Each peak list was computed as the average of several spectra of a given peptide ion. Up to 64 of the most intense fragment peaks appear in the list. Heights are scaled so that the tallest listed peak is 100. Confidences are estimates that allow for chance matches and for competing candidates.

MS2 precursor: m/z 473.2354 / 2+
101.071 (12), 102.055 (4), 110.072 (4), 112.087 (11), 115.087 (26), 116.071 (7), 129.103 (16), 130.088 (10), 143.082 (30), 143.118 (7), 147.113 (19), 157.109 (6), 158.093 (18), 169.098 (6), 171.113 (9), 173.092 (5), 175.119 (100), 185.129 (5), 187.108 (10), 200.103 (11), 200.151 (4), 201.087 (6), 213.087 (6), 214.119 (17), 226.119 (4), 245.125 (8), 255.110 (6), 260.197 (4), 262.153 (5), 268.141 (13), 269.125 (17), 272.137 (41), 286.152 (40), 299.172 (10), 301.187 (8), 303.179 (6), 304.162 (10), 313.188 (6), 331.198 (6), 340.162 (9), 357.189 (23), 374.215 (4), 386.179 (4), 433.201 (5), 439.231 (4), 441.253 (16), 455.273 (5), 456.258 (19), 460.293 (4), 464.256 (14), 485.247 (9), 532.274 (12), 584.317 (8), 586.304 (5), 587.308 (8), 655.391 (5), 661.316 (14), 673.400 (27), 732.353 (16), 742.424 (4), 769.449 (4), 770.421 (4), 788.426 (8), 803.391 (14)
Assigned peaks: 102.055 imm(E), 112.087 imm(R-NH3), 115.087 a2, 143.082 b2, 157.109 y1-H2O, 158.093 y1-NH3, 175.119 y1, 214.119 b3, 286.152 y2-H2O, 304.162 y2, 433.201 y3, 532.274 y4, 661.316 y5, 732.353 y6, 803.391 y7
Best hit: AAAAEVEER (confident, 99%)
Mods: none | Molecular formula: C38H64N12O16 | Monoisotopic mass: 944.4563 Da | Protein match: DNA-binding protein H-NS (hns, P0ACF8) | Residues: 46-54

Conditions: Taxonomy: Escherichia coli. Fragmentation used: HCD.